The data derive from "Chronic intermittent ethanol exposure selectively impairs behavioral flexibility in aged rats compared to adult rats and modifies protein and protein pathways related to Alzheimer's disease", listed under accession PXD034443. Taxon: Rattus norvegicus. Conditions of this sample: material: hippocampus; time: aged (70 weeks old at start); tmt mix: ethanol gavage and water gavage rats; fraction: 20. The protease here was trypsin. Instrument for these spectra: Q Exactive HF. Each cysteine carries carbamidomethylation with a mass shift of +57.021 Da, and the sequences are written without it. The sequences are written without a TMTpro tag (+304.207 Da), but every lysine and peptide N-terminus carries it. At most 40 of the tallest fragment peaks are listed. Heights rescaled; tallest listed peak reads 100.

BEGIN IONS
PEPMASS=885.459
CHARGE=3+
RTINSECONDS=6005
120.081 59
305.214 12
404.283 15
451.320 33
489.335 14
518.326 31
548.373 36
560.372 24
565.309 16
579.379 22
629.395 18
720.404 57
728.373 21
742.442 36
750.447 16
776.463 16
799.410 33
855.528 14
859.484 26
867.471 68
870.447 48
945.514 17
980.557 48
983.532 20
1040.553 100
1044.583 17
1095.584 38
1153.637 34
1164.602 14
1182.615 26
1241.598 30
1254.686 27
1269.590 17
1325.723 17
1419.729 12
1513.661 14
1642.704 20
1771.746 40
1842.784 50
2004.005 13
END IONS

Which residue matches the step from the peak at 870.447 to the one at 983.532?
The gap comes to 113.085. The residue that fits is leucine or isoleucine (L/I), residue mass 113.084.

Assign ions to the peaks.
565.309 (y5); 728.373 (y6); 799.410 (y7); 870.447 (y8); 983.532 (y9); 1040.553 (y10); 1153.637 (y11); 1254.686 (y12); 1325.723 (y13); 489.335 (b2); 560.372 (b3); 720.404 (b4); 867.471 (b5); 980.557 (b6); 1095.584 (b7); 1182.615 (b8); 1164.602 (b8-H2O); 120.081 (imm. F); 305.214 (cleaved tag)

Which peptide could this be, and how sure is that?
LAACFLDSM[Oxidation]ATLGLAAYGYGIR
Reliability: secure
Alternative assignments: none

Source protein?
Glycogen phosphorylase, muscle form (Pygm, P09812), residues 140 to 161 (not unique: other genes encoding it, 3).

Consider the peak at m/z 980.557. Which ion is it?
At m/z 980.557 the ion is b6, which denotes the first 6 residues (LAACFL), charge 1+.